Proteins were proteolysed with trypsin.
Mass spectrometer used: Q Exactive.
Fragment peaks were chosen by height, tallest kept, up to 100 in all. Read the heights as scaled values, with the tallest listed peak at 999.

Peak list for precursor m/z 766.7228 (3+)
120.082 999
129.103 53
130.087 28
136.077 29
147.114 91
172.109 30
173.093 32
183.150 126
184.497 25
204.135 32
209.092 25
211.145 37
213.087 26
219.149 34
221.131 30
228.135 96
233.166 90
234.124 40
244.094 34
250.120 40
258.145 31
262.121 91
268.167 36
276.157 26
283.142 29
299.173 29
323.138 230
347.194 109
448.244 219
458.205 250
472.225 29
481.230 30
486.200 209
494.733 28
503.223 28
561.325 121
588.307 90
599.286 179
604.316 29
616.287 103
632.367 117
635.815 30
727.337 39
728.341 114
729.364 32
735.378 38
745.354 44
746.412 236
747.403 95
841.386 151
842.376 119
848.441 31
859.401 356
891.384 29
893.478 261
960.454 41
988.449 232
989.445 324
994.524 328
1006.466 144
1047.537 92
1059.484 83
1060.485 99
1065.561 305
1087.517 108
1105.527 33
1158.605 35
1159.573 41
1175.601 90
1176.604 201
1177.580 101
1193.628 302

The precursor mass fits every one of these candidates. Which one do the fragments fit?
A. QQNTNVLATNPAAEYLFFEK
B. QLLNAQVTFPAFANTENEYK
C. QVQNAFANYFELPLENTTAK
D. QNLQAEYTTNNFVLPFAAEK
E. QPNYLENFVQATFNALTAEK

Option E, QPNYLENFVQATFNALTAEK. Matches (b and y ions) = 2 for A, 1 for B, 2 for C, 3 for D and 16 for E.

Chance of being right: 99%
Fragment assignments: 120.08 -> F immonium; 859.40 -> b7; 994.52 -> y9; 989.45 -> b8-NH3; 1065.56 -> y10; 1193.63 -> y11; 893.48 -> y8; 746.41 -> y7; 988.45 -> b8-H2O; 323.14 -> b3-NH3; 448.24 -> y4; 486.20 -> b4-NH3; 1176.60 -> y11-NH3; 599.29 -> b5-NH3; 841.39 -> b7-H2O; 1006.47 -> b8; 561.33 -> y5; 842.38 -> b7-NH3; 632.37 -> y6; 728.34 -> b6-NH3; 347.19 -> y3; 1087.52 -> b9-H2O; 228.14 -> int VQ; 1047.54 -> y10-H2O; 262.12 -> int NF; 147.11 -> y1; 1175.60 -> y11-H2O; 588.31 -> y11-H2O(2+); 129.10 -> y1-H2O; 745.35 -> b6; 234.12 -> int NF-CO; 727.34 -> b6-H2O; 244.09 -> int EN; 1105.53 -> b9; 173.09 -> int AT; 258.15 -> y2-H2O; 299.17 -> int VQA; 136.08 -> Y immonium; 130.09 -> y1-NH3; 503.22 -> b4; 276.16 -> y2; 209.09 -> b2-NH3